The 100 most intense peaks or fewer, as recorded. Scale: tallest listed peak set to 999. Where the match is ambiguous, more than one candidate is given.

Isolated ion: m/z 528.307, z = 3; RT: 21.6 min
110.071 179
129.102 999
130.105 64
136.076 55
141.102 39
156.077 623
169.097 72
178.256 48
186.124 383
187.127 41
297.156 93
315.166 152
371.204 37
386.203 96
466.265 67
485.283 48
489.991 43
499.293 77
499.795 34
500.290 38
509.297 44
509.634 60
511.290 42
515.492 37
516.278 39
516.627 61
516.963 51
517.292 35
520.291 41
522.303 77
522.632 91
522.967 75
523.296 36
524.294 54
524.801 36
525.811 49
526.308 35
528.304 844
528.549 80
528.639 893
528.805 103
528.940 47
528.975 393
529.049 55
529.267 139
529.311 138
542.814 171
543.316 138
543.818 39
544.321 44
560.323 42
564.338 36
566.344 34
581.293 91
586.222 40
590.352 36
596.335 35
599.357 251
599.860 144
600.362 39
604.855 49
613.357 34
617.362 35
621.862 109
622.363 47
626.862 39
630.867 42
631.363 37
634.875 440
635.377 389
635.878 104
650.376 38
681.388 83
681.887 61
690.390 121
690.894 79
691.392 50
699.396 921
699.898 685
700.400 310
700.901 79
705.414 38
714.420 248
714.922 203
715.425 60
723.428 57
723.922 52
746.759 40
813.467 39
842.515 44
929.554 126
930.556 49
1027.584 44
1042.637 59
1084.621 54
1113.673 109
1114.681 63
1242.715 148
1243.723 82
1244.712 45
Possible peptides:
1. GKEAISALSRAKSKH (99%)
Mods: none
Calculated mass: 1581.8951 Da
Share of listed intensity explained: 68%
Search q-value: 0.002
Protein: Xylosyltransferase 1 (XYLT1, Q86Y38)
Position in protein: 261-275
Protein's organism: Homo sapiens
Measured neutral mass: 1581.899 Da
Order not shown by the fragments: I5-L8, S9-A11
Fragment ions:
156.077,y1
371.204,y3
813.467,y7
599.357,y11++
634.875,y12++
699.396,y13++
509.297,y14+++
186.124,b2
315.166,b3
386.203,b4
1084.621,b11
542.814,b11++
650.376,b13++
714.420,b14++
590.352,y11-H2O++
690.390,y13-H2O++
169.097,b2-NH3
297.156,b3-H2O
705.414,b14-H2O++
522.303,p-H2O+++
522.632,p-NH3+++
528.304,p+++
110.071,immonium H
187.127,b2 iso1
509.634,y14+++ iso1
522.967,p-NH3+++ iso1
528.639,p+++ iso1
528.975,p+++ iso2
529.311,p+++ iso3
543.316,b11++ iso1
543.818,b11++ iso2
544.321,b11++ iso3
599.860,y11++ iso1
600.362,y11++ iso2
635.377,y12++ iso1
635.878,y12++ iso2
690.894,y13-H2O++ iso1
691.392,y13-H2O++ iso2
699.898,y13++ iso1
700.400,y13++ iso2
700.901,y13++ iso3
714.922,b14++ iso1
715.425,b14++ iso2

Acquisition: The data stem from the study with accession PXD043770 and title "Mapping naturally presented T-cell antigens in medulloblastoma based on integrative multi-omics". Source organism: Homo sapiens. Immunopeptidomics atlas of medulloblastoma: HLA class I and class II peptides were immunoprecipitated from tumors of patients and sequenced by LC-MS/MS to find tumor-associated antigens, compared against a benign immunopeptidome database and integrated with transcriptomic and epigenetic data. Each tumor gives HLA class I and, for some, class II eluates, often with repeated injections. Conditions of this sample: material: brain tumor tissue; clinical group: medulloblastoma; extract: HLA class II immunoprecipitation (Tü39 and L243). Protease digestion: not performed. Data were collected with HCD fragmentation on Orbitrap Fusion Lumos.